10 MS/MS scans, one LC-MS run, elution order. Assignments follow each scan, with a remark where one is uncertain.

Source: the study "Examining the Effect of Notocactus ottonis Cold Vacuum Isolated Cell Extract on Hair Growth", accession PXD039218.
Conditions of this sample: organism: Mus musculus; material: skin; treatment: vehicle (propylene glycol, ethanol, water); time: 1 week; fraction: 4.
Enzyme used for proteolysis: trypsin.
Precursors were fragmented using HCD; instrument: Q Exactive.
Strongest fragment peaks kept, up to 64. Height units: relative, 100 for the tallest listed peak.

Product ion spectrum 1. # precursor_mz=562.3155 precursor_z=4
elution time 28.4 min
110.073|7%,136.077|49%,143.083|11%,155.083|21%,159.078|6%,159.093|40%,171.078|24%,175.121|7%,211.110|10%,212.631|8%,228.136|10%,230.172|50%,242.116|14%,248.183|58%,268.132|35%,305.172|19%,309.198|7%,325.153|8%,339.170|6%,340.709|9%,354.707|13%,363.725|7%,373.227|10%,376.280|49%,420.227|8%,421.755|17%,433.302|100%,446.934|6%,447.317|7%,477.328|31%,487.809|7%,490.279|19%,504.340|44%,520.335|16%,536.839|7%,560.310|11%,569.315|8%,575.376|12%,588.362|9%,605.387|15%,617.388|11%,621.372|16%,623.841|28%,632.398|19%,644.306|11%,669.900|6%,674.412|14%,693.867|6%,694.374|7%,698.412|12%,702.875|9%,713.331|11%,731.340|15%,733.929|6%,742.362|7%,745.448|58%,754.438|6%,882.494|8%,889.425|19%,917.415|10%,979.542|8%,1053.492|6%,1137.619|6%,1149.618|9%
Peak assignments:
  376.28 y1
  433.30 y2
  504.34 y3
  575.38 y4
  632.40 y5
  745.45 y6
  373.23 y6++
  421.76 y7++
  1137.62 b11
  882.49 y8-NH3
  1149.62 y11-NH3
  242.12 int. GPS
  268.13 int. GPP(ox)
  325.15 int. GPP(ox)G
  339.17 int. AGPP(ox)
  230.17 whole tag
ID: (tmt)-TGPP(ox)GPSGIAGPP(ox)GPP(ox)GAAGK(tmt) [30%]; something else [70%]

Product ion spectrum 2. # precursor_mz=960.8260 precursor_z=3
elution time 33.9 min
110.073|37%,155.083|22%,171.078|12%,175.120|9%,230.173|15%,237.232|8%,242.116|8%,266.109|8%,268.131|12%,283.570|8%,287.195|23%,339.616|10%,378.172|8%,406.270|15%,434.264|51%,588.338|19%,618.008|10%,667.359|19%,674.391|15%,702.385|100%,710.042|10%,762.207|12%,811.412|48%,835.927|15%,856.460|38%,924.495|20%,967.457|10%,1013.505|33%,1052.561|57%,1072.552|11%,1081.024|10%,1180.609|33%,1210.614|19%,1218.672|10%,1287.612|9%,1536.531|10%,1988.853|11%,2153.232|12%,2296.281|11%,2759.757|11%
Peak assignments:
  175.12 y1
  667.36 y7
  811.41 y9
  924.50 y10
  1052.56 y12
  1180.61 y13
  835.93 y19++
  287.20 b1
  434.26 b2
  588.34 b4
  702.39 b5
  856.46 b7
  1210.61 b11
  1081.02 y25-H2O++
  406.27 a2
  674.39 a5
  155.08 int. PG
  171.08 int. P(ox)G
  242.12 int. GSP
  268.13 int. GPP(ox)
  110.07 immonium H
  230.17 whole tag
ID: (tmt)-GFPGNPGPP(ox)GSPGAAGHQGAIGSP(ox)GPAGPR [30%]; something else [70%]

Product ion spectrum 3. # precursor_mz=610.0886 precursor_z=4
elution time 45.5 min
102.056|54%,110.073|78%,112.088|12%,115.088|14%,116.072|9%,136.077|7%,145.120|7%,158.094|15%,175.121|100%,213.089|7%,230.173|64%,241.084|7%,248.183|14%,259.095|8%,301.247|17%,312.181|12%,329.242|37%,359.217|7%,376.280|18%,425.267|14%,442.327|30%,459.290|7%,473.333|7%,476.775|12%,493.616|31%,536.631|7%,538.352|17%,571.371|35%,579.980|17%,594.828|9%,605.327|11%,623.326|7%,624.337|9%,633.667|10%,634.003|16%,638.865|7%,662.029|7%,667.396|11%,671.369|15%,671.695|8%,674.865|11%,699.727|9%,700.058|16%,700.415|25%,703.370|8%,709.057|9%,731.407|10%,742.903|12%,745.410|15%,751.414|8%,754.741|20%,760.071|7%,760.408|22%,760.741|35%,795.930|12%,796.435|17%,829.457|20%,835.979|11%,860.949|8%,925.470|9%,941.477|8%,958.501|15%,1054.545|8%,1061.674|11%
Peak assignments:
  175.12 y1
  312.18 y2
  425.27 y3
  538.35 y4
  667.40 y5
  796.44 y6
  476.78 y7++
  605.33 y9++
  493.62 y11+++
  536.63 y12+++
  1054.55 y16++
  703.37 y16+++
  329.24 b1
  442.33 b2
  571.37 b3
  700.42 b4
  829.46 b5
  958.50 b6
  742.90 b10++
  633.67 b13+++
  709.06 b15+++
  754.74 b16+++
  158.09 y1-NH3
  674.87 y10-NH3++
  731.41 y11-NH3++
  795.93 y12-NH3++
  941.48 b13-NH3++
  301.25 a1
  241.08 int. EE-H2O
  259.10 int. EE
  102.06 immonium E
  110.07 immonium H
  112.09 immonium R-NH3
  230.17 whole tag
  634.00 b13+++ isotope
ID: (tmt)-VLEEEELRQEREELLHR isolated at M+1 [99%]

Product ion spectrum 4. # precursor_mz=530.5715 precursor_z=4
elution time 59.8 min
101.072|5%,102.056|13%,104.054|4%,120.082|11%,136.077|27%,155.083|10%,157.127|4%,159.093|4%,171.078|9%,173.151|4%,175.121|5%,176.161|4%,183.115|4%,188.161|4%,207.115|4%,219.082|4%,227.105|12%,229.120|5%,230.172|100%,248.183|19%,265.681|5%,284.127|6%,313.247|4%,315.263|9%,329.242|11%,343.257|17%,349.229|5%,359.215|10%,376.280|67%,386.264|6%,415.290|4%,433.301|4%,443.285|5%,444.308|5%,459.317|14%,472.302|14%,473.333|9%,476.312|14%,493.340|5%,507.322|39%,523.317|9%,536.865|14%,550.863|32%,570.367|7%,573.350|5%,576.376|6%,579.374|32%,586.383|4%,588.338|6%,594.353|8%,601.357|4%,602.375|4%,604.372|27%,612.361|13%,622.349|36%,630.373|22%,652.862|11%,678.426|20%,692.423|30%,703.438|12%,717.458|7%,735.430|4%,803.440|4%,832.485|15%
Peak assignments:
  376.28 y1
  507.32 y2
  622.35 y3
  735.43 y4
  343.26 b1
  472.30 b2
  630.37 b4
  550.86 b6++
  579.37 b7++
  692.42 b9++
  359.22 y4-H2O++
  612.36 b4-H2O
  570.37 b7-H2O++
  315.26 a1
  444.31 a2
  602.38 a4
  155.08 int. GP
  227.11 int. PE
  229.12 int. ID
  284.13 int. GPE
  415.29 int. K(tmt)G
  102.06 immonium E
  104.05 immonium M
  230.17 whole tag
ID: (tmt)-IEGTLK(tmt)GPEIDMK(tmt) isolated at M+1 [99%]

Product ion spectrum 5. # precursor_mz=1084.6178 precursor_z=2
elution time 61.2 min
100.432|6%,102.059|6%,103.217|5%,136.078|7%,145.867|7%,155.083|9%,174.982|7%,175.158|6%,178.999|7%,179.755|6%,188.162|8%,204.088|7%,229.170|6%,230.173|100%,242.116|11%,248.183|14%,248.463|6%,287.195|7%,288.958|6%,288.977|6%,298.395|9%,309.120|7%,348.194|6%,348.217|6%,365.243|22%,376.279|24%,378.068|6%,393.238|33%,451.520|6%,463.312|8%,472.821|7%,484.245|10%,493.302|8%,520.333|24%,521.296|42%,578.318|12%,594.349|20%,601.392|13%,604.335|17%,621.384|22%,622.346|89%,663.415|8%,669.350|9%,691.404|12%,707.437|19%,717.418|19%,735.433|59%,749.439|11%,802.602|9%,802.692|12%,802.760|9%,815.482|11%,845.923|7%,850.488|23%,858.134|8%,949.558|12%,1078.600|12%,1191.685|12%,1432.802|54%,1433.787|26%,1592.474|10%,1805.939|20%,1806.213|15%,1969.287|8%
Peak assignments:
  376.28 y1
  463.31 y2
  520.33 y3
  621.38 y4
  749.44 y5
  850.49 y6
  949.56 y7
  1078.60 y8
  1191.69 y9
  1432.80 y12
  393.24 b1
  521.30 b2
  622.35 b3
  735.43 b4
  604.34 b3-H2O
  717.42 b4-H2O
  365.24 a1
  493.30 a2
  594.35 a3
  707.44 a4
  155.08 int. PG
  242.12 int. PGS
  484.25 int. PGSLE
  136.08 immonium Y
  230.17 whole tag
ID: (tmt)-YQTLPGSLEVTQTGSK(tmt) isolated at M+1 [99%]

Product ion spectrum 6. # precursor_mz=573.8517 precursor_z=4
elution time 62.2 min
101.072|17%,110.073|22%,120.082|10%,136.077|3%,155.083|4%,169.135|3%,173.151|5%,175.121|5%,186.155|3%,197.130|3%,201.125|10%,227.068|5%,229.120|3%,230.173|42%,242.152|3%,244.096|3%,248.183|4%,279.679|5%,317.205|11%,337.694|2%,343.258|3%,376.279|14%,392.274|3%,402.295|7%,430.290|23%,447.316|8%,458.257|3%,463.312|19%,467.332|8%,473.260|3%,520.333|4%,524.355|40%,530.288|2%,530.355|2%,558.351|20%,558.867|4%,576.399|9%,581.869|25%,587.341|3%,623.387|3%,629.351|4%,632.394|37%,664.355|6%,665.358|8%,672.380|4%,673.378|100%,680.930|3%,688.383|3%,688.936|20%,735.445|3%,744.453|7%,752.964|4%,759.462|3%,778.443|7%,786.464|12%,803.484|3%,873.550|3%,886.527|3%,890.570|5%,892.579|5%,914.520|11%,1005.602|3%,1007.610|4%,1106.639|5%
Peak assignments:
  376.28 y1
  463.31 y2
  576.40 y3
  467.33 y4++
  524.36 y5++
  581.87 y6++
  632.39 y7++
  688.94 y8++
  752.96 y9++
  317.21 b1
  430.29 b2
  558.35 b3
  673.38 b4
  786.46 b5
  914.52 b6
  623.39 y7-H2O++
  744.45 y9-NH3++
  402.30 a2
  530.36 a3
  886.53 a6
  201.13 int. IS
  229.12 int. DL
  242.15 int. LQ
  244.10 int. QD
  587.34 int. N(deam)NK(tmt)
  101.07 immonium Q
  230.17 whole tag
ID: (tmt)-SLQDLQLTN(deam)NK(tmt)ISK(tmt) isolated at M+2 [85%]; (tmt)-SLQDLQLTNN(deam)K(tmt)ISK(tmt) isolated at M+2 [5%]

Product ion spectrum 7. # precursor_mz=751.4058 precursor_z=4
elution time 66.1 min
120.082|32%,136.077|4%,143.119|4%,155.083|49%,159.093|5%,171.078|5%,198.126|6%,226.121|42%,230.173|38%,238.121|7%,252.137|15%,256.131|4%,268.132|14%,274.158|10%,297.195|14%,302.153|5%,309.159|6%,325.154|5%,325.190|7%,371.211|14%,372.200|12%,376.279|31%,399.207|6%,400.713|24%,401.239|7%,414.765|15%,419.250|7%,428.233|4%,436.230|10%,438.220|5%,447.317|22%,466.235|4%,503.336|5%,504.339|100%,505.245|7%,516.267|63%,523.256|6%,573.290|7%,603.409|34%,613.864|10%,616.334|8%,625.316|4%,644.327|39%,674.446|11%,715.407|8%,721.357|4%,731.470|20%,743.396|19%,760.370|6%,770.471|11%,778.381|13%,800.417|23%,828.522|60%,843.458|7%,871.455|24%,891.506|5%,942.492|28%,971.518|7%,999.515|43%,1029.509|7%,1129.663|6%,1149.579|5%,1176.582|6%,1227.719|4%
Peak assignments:
  376.28 y1
  447.32 y2
  504.34 y3
  603.41 y4
  674.45 y5
  731.47 y6
  828.52 y7
  414.77 y7++
  1129.66 y10
  613.86 y11++
  401.24 b2
  516.27 b3
  573.29 b4
  644.33 b5
  743.40 b6
  800.42 b7
  871.46 b8
  942.49 b9
  999.52 b10
  616.33 a5
  843.46 a8
  971.52 a10
  155.08 int. GP
  171.08 int. P(ox)G
  226.12 int. AGP
  238.12 int. GPT-H2O
  252.14 int. GPP
  256.13 int. GPT
  268.13 int. GPP(ox)
  302.15 int. PGF
  309.16 int. GPPG
  325.15 int. GPP(ox)G
  325.19 int. PGAV
  399.21 int. PPGF
  466.24 int. PP(ox)GPT
  523.26 int. PP(ox)GPTG
  120.08 immonium F
  230.17 whole tag
ID: (tmt)-GNDGAVGAAGPP(ox)GPTGPTGPPGFPGAVGAK(tmt) [55%]; something else [45%]

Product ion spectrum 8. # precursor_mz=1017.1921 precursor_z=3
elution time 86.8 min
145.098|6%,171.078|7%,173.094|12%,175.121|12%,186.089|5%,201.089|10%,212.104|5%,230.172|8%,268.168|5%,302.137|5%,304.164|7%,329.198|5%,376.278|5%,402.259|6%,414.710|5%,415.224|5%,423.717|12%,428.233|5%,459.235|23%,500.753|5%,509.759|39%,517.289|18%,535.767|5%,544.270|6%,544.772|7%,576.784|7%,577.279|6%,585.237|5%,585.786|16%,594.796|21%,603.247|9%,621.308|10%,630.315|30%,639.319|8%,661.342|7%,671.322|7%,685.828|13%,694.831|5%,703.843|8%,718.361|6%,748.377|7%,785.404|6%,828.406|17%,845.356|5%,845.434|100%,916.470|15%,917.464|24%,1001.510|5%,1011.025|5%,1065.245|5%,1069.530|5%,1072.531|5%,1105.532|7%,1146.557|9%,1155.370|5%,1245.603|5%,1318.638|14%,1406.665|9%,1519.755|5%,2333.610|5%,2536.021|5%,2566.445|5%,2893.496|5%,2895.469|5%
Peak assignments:
  175.12 y1
  748.38 y6
  845.43 y7
  916.47 y8
  1146.56 y10
  1318.64 y12
  402.26 b2
  517.29 b3
  661.34 b5
  718.36 b6
  917.46 b8
  1105.53 b10
  1406.67 b13
  1519.76 b14
  414.71 y7-NH3++
  500.75 y9-NH3++
  828.41 b7-H2O
  145.10 int. AT-CO
  173.09 int. AT
  186.09 int. GQ
  201.09 int. AE
  212.10 int. PN
  302.14 int. TAE
  415.22 int. TAEL
  671.32 int. PPNFSQ
  230.17 whole tag
ID: (tmt)-ATN(deam)GSGQATSTAELLVTAETAPPNFSQR [98%]

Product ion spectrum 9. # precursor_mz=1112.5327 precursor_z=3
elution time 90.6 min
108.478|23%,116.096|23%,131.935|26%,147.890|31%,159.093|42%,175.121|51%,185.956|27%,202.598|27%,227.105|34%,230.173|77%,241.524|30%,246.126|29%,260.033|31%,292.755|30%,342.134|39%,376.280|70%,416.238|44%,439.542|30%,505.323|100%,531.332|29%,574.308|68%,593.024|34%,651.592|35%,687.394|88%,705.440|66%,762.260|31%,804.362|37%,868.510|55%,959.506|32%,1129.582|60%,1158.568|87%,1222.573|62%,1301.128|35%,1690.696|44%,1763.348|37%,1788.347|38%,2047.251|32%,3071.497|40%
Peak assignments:
  376.28 y1
  505.32 y2
  705.44 y4
  868.51 y5
  1129.58 y7
  416.24 b2
  574.31 b4
  687.39 b5
  1222.57 b9
  1158.57 b9-CH4SO
  342.13 int. PED
  159.09 immonium W
  230.17 whole tag
ID: (tmt)-ADSAIM(ox)SWDIPEDDGGGEITC(cam)YSIEK(tmt) isolated at M+2 [90%]

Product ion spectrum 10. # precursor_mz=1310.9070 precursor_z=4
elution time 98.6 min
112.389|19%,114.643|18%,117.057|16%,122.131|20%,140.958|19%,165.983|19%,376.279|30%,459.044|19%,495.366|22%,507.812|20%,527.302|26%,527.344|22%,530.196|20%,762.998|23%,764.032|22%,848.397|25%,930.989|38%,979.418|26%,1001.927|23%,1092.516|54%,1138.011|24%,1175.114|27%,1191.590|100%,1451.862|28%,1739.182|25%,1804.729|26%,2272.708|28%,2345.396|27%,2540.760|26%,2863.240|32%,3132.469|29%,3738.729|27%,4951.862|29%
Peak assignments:
  376.28 y1
  930.99 y12++
  1175.11 y16++
  848.40 b6
  979.42 b7
  1092.52 b8
  1191.59 b9
ID: (tmt)-SESGEEMLVPFQDAPVEVEENTELPDYLPEDESPTK(tmt)EQDK(tmt) isolated at M+3 [55%]; something else [45%]